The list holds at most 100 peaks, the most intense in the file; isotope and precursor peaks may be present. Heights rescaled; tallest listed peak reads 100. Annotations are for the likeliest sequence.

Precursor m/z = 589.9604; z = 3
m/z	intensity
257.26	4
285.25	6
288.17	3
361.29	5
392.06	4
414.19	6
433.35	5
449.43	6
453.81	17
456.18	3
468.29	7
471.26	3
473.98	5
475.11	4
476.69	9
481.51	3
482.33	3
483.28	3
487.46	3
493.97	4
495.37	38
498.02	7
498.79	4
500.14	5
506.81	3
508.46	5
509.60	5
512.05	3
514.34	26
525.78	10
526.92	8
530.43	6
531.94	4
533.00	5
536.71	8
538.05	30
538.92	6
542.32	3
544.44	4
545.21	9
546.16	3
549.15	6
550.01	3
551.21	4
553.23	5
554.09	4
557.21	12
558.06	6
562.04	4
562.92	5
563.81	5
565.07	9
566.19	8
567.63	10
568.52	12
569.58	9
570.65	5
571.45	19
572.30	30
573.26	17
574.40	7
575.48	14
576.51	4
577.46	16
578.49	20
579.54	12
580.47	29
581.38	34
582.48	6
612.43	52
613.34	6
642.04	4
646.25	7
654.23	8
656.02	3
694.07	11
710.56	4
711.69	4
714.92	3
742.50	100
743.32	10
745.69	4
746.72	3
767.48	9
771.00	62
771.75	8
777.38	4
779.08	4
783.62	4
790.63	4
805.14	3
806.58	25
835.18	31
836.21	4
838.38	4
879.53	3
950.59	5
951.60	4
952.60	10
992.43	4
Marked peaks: 742.50 -> y13^2, 771.00 -> y14^2, 612.43 -> y11^2, 495.37 -> y13^3, 581.38 -> b12-18^2, 835.18 -> y16^2, 538.05 -> y15^3, 572.30 -> y5-17, 514.34 -> y14^3, 806.58 -> y15^2, 557.21 -> y16^3, 694.07 -> y12^2, 545.21 -> b6, 646.25 -> y6, 285.25 -> b4, 361.29 -> y3, 546.16 -> b6 M+1
Hits: {"VGAGPYPTEIHGDIADR": 0.99}
Modified residues: none; Formula: C77H118N22O26; Calculated monoisotopic mass: 1766.8588 Da; Explained intensity: 47%; Cleavages seen: 8 of 16; Protein: Adenylosuccinate synthetase, chloroplastic (PURA, A0A8T2QQL3)

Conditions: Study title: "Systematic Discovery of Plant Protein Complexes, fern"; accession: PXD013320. The specimen is from Ceratopteris richardii. Experimental condition: run type: fraction series; material: frond extract; extract: native extract, size exclusion chromatography. Digested with trypsin. Instrument of acquisition: Orbitrap Fusion. Fragment tolerance: 0.5 m/z.